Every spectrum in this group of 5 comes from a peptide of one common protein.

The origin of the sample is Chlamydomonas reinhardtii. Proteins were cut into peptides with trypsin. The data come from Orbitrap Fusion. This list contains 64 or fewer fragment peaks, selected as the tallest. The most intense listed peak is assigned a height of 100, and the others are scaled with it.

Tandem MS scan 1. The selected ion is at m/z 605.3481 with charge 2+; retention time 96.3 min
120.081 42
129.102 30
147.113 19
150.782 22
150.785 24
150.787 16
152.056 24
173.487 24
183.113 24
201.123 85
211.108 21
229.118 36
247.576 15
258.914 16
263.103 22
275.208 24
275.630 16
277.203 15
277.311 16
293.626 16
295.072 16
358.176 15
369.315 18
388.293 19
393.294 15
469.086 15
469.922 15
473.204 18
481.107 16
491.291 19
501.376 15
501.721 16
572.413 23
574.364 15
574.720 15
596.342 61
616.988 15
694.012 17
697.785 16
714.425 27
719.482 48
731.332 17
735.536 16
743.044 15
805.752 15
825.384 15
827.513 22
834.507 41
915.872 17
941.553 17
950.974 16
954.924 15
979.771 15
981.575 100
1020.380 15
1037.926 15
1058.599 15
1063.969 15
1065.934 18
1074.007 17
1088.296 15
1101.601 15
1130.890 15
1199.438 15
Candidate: EVFDFALLKK - 0.99
What each peak is:
120.081,imm. F
129.102,y_1-H2O
147.113,y_1
201.123,a_2
211.108,b_2-H2O
229.118,b_2
263.103,internal-FD
275.208,y_2
358.176,b_3-H2O
388.293,y_3
473.204,b_4-H2O
491.291,y_8++
501.376,y_4
572.413,y_5
596.342,parent-H2O++
719.482,y_6
834.507,y_7
981.575,y_8

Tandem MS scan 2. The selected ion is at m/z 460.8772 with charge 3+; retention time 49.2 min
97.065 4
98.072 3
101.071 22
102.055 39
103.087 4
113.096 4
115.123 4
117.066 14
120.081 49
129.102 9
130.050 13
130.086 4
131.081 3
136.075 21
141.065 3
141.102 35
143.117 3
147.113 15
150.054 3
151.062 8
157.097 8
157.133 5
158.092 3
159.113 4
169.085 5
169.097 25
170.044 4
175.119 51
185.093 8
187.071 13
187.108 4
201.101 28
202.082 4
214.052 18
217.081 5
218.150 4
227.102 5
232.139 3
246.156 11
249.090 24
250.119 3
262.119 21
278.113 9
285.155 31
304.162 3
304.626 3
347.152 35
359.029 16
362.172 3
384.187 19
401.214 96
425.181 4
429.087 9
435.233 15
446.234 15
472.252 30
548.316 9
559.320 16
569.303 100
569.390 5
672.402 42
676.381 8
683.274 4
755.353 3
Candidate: FNYNSGEPAPER - 0.99
What each peak is:
102.055,imm. E
120.081,imm. F
136.075,imm. Y
141.102,internal-PA-CO
158.092,y_1-NH3
169.097,internal-PA
175.119,y_1
187.071,internal-GE
202.082,internal-NS
227.102,internal-EP
250.119,internal-NY-CO
262.119,b_2
278.113,internal-NY
285.155,y_5++
304.162,y_2
384.187,y_3-NH3
401.214,y_3
425.181,b_3
472.252,y_4
569.303,y_5
683.274,b_6

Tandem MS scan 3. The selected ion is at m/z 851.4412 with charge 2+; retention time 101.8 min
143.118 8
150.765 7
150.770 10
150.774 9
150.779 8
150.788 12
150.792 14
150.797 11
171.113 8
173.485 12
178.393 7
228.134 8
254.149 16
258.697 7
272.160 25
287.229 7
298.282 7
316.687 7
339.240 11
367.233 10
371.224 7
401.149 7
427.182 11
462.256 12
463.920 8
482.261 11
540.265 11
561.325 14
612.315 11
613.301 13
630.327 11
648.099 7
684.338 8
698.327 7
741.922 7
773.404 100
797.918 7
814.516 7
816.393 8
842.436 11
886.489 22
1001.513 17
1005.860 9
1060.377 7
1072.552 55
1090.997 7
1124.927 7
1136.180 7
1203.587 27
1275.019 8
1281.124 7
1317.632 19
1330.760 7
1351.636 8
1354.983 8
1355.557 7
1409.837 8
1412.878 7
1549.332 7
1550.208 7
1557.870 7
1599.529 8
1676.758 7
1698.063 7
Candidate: VATLNMADIPDVDLSK - 0.99
What each peak is:
143.118,a_2
171.113,b_2
228.134,internal-LN
254.149,b_3-H2O
272.160,b_3
367.233,b_4-H2O
427.182,internal-PDVD
462.256,y_4
482.261,b_5-NH3
540.265,internal-PDVDL
561.325,y_5
612.315,b_6-H2O
613.301,b_6-NH3
630.327,b_6
684.338,b_7-NH3
773.404,y_7
816.393,b_8
842.436,parent-H2O++
886.489,y_8
1001.513,y_9
1072.552,y_10
1203.587,y_11
1317.632,y_12

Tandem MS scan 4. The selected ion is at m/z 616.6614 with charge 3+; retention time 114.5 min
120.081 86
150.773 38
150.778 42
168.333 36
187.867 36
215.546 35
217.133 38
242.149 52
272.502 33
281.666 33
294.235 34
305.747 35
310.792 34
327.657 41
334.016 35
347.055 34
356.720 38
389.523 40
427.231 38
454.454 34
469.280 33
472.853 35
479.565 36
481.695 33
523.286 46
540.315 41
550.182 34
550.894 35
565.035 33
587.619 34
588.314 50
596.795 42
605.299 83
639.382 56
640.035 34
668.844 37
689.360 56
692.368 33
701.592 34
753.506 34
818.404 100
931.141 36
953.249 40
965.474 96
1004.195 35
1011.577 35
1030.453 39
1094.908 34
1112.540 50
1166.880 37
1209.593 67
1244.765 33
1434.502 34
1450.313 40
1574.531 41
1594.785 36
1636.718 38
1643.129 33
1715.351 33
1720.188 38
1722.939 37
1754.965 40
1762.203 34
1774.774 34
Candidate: VAAALNVPFFETPTGWK - 0.98
What each peak is:
120.081,imm. F
242.149,b_3
523.286,b_6-NH3
540.315,b_6
588.314,y_5
605.299,y_10++
639.382,b_7
689.360,y_6
818.404,y_7
965.474,y_8
1112.540,y_9
1209.593,y_10

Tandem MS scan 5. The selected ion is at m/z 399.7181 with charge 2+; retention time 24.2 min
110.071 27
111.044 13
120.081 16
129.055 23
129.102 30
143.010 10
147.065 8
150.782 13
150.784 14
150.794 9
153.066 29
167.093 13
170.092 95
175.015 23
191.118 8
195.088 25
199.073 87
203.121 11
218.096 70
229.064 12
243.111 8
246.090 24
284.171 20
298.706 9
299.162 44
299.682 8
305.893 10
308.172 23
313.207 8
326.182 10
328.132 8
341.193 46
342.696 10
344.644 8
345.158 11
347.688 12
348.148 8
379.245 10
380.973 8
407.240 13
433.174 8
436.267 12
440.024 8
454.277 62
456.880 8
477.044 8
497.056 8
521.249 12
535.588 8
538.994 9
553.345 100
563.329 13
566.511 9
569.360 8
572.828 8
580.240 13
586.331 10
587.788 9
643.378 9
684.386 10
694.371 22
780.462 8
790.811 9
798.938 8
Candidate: NMVLGHK - 0.99
What each peak is:
110.071,imm. H
129.102,y_1-H2O
218.096,a_2
229.064,b_2-NH3
246.090,b_2
284.171,y_2
308.172,internal-LGH
328.132,b_3-NH3
341.193,y_3
342.696,y_6++
345.158,b_3
407.240,internal-VLGH
436.267,y_4-H2O
454.277,y_4
553.345,y_5
684.386,y_6

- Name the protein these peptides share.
  phosphoglucomutase (alpha-D-glucose-1,6-bisphosphate-dependent) (CHLRE_06g278210v5, A8J8Z1).

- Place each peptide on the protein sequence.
  FNYNSGEPAPER (172-183), VATLNMADIPDVDLSK (195-210), EVFDFALLKK (236-245), NMVLGHK (329-335), VAAALNVPFFETPTGWK (378-394).

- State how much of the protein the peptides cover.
  62 of the 600 residues, or 10%.